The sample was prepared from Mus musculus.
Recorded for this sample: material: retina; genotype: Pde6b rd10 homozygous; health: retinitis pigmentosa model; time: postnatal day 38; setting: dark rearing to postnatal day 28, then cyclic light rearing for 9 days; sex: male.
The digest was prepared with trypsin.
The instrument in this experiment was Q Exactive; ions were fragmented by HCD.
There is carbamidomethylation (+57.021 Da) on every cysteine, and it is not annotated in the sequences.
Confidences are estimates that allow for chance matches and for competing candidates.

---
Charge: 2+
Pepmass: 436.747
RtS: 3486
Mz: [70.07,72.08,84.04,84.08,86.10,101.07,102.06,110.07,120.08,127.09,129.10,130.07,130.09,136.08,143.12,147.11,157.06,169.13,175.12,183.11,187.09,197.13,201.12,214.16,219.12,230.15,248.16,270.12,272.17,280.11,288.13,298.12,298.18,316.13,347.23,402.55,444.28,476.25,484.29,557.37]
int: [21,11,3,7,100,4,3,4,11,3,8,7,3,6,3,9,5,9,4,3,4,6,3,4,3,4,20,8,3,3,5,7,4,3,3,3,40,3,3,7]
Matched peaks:
147.11	y1+ +K
248.16	y2+ +T
347.23	y3+ +V
444.28	y4+ +P
557.37	y5+ +I
316.13	b2+ +EW
129.10	y1-H2O+
130.09	y1-NH3+
230.15	y2-H2O+
298.12	b2-H2O+
102.06	a1+
288.13	a2+
169.13	PV-CO internal
183.11	VT-H2O internal
197.13	PV internal
201.12	VT internal
298.18	PVT internal
70.07	imm(P)
72.08	imm(V)
84.04	imm(E-H2O)
84.08	imm(K-NH3)
86.10	imm(L/I)
Best hit: EWIPVTK - 99%
Modified residues: none; Elemental formula: C42H65N9O11; Monoisotopic mass: 871.4804 Da; Bonds covered: 5 of 6; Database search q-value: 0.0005; Protein match: Small ribosomal subunit protein uS5 (Rps2, P25444); Position in protein: 59-65; Taxon: Mus musculus; Order not shown by the fragments: E1-W2